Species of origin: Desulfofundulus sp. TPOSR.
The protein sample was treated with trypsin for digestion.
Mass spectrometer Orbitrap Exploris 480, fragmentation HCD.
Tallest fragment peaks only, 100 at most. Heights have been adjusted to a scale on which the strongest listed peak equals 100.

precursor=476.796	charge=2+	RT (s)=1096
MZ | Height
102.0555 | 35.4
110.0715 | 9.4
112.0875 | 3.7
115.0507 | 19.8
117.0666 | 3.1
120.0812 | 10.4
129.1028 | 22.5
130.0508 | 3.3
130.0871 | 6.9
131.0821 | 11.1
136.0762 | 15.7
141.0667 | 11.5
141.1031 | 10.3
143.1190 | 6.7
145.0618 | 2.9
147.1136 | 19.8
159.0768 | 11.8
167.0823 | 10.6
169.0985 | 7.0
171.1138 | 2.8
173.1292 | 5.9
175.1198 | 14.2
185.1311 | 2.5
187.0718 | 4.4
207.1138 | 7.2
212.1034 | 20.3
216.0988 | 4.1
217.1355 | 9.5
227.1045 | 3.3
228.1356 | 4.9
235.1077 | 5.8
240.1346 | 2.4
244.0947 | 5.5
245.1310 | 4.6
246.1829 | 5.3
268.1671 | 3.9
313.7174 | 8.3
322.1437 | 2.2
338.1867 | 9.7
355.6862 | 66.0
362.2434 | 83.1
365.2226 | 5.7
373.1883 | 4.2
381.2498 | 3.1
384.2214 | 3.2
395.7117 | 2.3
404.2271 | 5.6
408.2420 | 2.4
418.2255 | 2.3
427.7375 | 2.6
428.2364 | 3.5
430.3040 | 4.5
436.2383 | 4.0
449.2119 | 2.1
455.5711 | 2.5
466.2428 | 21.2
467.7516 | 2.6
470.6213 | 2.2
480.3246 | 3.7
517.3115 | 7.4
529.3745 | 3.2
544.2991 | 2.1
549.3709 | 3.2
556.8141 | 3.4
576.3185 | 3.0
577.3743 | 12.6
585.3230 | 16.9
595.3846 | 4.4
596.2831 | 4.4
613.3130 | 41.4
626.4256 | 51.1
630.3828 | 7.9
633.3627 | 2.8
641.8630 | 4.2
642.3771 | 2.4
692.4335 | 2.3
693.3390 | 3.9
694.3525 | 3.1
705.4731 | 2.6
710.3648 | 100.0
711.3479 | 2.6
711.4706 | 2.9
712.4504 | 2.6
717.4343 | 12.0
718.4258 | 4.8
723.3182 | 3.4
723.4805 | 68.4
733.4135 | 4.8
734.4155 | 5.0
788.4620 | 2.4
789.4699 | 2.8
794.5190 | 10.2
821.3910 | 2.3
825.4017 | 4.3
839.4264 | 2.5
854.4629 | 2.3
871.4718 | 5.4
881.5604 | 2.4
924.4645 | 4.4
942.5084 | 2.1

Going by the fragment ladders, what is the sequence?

At charge 2+, a precursor m/z of 476.796 gives a neutral mass of 951.577 Da.

We read the y series from the C-terminus, starting from water plus a proton (19.018):
y1 147.1136: +128.0958 = K
y2 246.1829: +99.0693 = V
y4 430.3040: +184.1211 = tentatively A + L/I, order unknown
y5 529.3745: +99.0705 = V
y6 626.4256: +97.0511 = P
y7 723.4805: +97.0549 = P
y8 794.5190: +71.0385 = A
MH+ - last y ion: 158.07 = tentatively A + S, or G + T, order unknown

What the steps support is <gap 158.07>APPV<gap 184.1211>VK; they leave the rest open.

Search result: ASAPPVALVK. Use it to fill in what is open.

158.07 Da is AS, whose residues add up to 158.069.
184.1211 Da is AL, whose residues add up to 184.121.
Peptide mass: 951.575 Da (calculated).

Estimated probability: 99%
Marked peaks: {"362.2434": "y7++", "723.4805": "y7", "626.4256": "y6", "129.1028": "y1-H2O", "212.1034": "b3-H2O", "147.1136": "y1", "577.3743": "int(PPVALV)", "159.0768": "b2", "141.0667": "b2-H2O", "131.0821": "a2", "794.5190": "y8", "313.7174": "y6++", "130.0871": "y1-NH3", "365.2226": "int(APPV)", "246.1829": "y2", "430.3040": "y4", "268.1671": "int(PVA)", "480.3246": "int(PVALV)", "529.3745": "y5", "381.2498": "int(PVAL)", "576.3185": "b7-H2O"}